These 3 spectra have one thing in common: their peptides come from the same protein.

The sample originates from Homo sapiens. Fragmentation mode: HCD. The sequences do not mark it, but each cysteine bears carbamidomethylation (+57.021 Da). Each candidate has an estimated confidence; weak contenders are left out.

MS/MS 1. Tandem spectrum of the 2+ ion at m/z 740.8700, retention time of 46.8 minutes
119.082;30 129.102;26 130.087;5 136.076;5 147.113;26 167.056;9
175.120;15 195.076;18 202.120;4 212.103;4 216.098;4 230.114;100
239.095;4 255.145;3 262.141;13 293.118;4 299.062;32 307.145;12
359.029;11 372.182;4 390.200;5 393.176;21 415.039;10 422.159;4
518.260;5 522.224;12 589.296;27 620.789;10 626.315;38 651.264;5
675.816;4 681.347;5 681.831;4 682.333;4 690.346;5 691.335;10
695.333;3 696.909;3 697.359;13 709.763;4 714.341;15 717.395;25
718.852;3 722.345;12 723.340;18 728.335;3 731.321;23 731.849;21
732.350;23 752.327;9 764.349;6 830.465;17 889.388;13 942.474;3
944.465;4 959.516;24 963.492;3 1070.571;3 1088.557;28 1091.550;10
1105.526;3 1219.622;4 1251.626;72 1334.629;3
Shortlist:
* TQYEELKAQQDK [almost certain, 99%]
Matched peaks: 147.113 -> y1; 262.141 -> y2; 390.200 -> y3; 518.260 -> y4; 589.296 -> y5; 717.395 -> y6; 830.465 -> y7; 959.516 -> y8; 1088.557 -> y9; 1251.626 -> y10; 626.315 -> y10++; 690.346 -> y11++; 230.114 -> b2; 393.176 -> b3; 522.224 -> b4; 651.264 -> b5; 764.349 -> b6; 963.492 -> b8; 1091.550 -> b9; 1334.629 -> b11; 129.102 -> y1-H2O; 130.087 -> y1-NH3; 681.347 -> y11-H2O++; 681.831 -> y11-NH3++; 212.103 -> b2-H2O; 202.120 -> a2; 732.350 -> precursor-NH3++; 422.159 -> internal YEE; 136.076 -> imm(Y); 682.333 -> y11-NH3++ iso1

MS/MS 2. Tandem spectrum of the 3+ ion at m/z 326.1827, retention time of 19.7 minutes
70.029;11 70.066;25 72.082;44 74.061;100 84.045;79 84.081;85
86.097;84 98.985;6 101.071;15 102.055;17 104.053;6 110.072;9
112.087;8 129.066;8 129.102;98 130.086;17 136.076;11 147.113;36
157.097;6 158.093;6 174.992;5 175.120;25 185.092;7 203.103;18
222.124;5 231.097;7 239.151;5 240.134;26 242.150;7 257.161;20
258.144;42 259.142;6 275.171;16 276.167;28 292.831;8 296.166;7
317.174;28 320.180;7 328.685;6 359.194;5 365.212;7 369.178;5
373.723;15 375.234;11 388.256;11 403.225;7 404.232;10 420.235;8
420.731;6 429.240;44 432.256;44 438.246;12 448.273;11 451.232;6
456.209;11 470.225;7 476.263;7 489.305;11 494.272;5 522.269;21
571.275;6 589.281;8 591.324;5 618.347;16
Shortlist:
* TEKETIQK [almost certain, 99%]
Matched peaks: 147.113 -> y1; 74.061 -> y1++; 275.171 -> y2; 388.256 -> y3; 489.305 -> y4; 618.347 -> y5; 373.723 -> y6++; 438.246 -> y7++; 231.097 -> b2; 359.194 -> b3; 589.281 -> b5; 129.102 -> y1-H2O; 130.086 -> y1-NH3; 257.161 -> y2-H2O; 258.144 -> y2-NH3; 365.212 -> y6-NH3++; 429.240 -> y7-H2O++; 470.225 -> b4-H2O; 571.275 -> b5-H2O; 203.103 -> a2; 320.180 -> precursor-H2O+++; 84.045 -> imm(E-H2O); 84.081 -> imm(K-NH3); 86.097 -> imm(L/I); 101.071 -> imm(Q); 102.055 -> imm(E)

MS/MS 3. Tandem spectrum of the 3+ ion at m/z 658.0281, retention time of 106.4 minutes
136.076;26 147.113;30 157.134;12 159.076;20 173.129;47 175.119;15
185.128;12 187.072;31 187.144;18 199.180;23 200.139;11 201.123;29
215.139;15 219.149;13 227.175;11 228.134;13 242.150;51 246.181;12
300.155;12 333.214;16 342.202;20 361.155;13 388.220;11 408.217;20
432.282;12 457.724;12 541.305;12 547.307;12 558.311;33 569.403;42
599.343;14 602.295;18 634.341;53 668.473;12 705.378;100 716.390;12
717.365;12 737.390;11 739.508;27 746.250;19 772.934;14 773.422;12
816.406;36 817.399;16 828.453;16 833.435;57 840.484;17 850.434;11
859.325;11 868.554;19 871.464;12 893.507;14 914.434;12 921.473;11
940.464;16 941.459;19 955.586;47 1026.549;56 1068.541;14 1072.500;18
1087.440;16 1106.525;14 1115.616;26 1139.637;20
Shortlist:
* GELQLKLDELQASDVSVK [almost certain, 99%]
Matched peaks: 147.113 -> y1; 246.181 -> y2; 333.214 -> y3; 432.282 -> y4; 547.307 -> y5; 634.341 -> y6; 705.378 -> y7; 833.435 -> y8; 716.390 -> y13++; 772.934 -> y14++; 558.311 -> y15+++; 893.507 -> y16++; 187.072 -> b2; 300.155 -> b3; 541.305 -> b5; 1026.549 -> b9; 1139.637 -> b10; 816.406 -> y8-NH3; 408.217 -> y8-H2O++; 828.453 -> y15-NH3++; 159.076 -> a2; 242.150 -> internal LQ

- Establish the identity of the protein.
  Nucleoprotein TPR (TPR, P12270).